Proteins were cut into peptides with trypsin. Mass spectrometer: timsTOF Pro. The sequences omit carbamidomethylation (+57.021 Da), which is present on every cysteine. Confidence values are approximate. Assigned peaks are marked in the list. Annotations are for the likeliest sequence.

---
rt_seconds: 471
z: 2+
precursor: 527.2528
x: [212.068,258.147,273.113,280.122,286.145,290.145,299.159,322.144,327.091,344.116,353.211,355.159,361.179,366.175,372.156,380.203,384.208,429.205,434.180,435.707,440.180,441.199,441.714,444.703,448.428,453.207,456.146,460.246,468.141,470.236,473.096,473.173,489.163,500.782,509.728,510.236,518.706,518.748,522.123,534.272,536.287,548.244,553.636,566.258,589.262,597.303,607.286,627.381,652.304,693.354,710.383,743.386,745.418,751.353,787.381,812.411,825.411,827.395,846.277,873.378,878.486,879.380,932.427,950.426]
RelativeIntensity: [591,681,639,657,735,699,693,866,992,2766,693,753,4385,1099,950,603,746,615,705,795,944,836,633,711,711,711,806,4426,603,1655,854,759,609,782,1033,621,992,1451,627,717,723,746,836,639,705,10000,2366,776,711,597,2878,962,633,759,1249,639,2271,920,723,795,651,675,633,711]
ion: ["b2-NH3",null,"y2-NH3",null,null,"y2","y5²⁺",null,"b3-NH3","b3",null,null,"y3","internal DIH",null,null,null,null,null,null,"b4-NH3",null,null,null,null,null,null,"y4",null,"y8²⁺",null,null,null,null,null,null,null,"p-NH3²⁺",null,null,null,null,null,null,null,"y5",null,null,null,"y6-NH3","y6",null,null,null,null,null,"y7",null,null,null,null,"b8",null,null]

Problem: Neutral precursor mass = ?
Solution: It comes to 1052.491 Da, via (m/z − 1.00728) × 2.

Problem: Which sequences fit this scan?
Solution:
#1 NNDIHVADR (99%)

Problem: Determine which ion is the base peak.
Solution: m/z 597.303 is identified as y5, representing the last 5 residues (HVADR), charge 1+.

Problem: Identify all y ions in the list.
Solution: y2, y3, y4, y5, y6, y7 and y8.

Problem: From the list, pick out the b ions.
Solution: b3 and b8.